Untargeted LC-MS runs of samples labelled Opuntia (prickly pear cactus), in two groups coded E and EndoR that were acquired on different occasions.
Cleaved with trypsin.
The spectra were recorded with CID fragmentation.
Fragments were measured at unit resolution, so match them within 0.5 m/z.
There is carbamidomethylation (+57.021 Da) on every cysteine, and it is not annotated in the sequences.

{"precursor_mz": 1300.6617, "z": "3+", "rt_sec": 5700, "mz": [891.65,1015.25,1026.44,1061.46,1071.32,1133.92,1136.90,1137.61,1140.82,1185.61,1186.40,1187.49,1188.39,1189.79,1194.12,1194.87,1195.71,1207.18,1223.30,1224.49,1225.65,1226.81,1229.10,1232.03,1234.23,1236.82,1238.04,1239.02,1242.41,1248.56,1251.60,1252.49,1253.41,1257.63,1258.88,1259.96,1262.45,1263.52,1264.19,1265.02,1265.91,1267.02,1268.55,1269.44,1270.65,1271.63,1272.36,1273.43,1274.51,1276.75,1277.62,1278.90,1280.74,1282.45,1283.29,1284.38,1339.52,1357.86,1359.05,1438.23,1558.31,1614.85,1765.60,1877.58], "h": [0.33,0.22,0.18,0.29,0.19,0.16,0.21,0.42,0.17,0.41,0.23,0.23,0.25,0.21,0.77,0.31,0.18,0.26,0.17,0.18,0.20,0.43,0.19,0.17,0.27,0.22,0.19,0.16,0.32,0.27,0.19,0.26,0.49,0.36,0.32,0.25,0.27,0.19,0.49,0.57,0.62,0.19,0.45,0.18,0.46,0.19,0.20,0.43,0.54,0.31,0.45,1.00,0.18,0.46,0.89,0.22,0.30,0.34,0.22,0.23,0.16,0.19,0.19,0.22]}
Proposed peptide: LGLSSVDLYQLHWPGIWGNEGYIDGLGDAVEQGLVK selected as M+1 (speculative) or LGLSSVDLYQ[Deamidated]LHWPGIWGNEGYIDGLGDAVEQGLVK (speculative)
Precursor neutral mass: 3898.963 Da (M+1 peak)
Peak assignments for the leading candidate: b_20(2+) = 1133.92; y_12 = 1185.61; b_11 = 1189.79; y_23(2+) = 1194.12; b_24(2+) = 1357.86